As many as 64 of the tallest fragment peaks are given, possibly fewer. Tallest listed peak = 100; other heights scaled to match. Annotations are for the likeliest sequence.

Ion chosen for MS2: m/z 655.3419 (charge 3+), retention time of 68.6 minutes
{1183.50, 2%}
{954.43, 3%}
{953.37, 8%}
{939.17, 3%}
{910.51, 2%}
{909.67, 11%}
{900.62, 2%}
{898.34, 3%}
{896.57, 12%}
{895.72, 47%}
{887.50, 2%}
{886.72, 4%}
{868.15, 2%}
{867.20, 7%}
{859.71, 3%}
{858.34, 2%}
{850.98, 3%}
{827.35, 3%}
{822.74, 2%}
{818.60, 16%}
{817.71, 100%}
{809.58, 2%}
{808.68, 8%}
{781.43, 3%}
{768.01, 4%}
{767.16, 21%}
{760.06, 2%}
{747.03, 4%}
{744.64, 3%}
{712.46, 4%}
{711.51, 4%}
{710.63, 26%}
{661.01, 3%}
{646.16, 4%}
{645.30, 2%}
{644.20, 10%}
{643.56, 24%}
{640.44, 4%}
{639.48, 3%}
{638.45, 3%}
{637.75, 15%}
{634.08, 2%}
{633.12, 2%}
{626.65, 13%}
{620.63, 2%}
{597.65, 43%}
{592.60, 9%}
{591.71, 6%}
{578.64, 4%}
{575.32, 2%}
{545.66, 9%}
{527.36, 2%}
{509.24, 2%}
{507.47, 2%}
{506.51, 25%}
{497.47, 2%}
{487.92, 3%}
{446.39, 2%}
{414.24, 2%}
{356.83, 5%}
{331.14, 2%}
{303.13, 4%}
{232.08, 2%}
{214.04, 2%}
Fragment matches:
446.39 y4
575.32 y5
356.83 y6++
827.35 y7
898.34 y8
506.51 y9++
1183.50 y11
592.60 y11++
661.01 y12++
710.63 y13++
767.16 y14++
817.71 y15++
545.66 y15+++
867.20 y16++
895.72 y17++
597.65 y17+++
939.17 y18++
232.08 b3
331.14 b4
644.20 b7
781.43 b8
953.37 b10
909.67 b18++
214.04 b3-H2O
527.36 b6-H2O
626.65 b13++ or y18+++
645.30 b7 iso1
954.43 b10 iso1
Likeliest peptide: SSGVTLVHGDLADHESLVK 99%
Modifications: none
Elemental formula: C84H138N24O30
Precursor error: +1.4 ppm
Share of listed intensity explained: 69%
Taxon: Pisum sativum
Precursor neutral mass: 1963.004 Da

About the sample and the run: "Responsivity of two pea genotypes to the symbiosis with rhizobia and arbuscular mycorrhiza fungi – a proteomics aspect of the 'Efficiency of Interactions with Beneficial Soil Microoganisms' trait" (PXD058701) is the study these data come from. Sample organism: Lathyrus oleraceus. Sample conditions: strain: k-3358 (low responsive); material: root; treatment: non-inoculated control; time: 4 weeks growth; medium: non-sterile soil. Enzymatic digestion was performed using trypsin. Setup: LTQ Orbitrap, CID. The fragment scans are low resolution (about ±0.5 m/z).